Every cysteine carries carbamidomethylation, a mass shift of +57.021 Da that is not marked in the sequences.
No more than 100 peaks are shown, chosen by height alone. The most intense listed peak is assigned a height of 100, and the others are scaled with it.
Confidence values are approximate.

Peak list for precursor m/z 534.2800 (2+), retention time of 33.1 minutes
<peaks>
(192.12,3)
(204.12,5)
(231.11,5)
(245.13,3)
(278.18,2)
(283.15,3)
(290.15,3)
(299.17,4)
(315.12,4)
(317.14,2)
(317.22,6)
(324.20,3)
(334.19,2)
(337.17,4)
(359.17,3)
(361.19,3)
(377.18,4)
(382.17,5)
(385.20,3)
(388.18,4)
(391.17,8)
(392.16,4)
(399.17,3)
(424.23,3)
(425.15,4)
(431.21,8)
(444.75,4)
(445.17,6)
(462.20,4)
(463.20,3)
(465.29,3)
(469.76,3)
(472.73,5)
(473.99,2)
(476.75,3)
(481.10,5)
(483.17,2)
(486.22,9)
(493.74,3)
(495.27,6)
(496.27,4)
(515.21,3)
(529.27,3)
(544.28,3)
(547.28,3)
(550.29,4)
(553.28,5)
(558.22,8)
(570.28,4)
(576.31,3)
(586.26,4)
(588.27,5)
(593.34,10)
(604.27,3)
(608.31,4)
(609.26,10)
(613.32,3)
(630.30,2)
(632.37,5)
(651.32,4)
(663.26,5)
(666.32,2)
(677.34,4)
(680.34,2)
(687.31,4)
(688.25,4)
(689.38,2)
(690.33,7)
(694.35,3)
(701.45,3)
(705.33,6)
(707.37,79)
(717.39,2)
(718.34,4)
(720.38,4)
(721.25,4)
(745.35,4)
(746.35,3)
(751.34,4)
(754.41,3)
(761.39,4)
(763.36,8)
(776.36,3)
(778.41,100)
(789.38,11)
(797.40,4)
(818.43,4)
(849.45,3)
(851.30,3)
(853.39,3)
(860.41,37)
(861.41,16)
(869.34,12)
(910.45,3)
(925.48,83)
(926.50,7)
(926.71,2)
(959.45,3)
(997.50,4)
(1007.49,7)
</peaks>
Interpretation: AAFANEFIGK (confidence 75%) or AAFANEFLGK (confidence 25%)
Neutral mass: 1066.545 Da
Matched peaks (first sequence): b3 (290.15); y3 (317.22); b4 (361.19); internal FANE (462.20); internal FANE 13C (463.20); y5-NH3 (576.31); b6-H2O (586.26); y5 (593.34); b6 (604.27); y6 (707.37); b7 (751.34); y7-NH3 (761.39); y7 (778.41); y8 (925.48)

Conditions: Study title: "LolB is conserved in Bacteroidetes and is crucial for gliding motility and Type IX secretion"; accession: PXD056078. The origin of the sample is Flavobacterium johnsoniae. Proteolysis was carried out with trypsin. Which instrument? timsTOF Pro.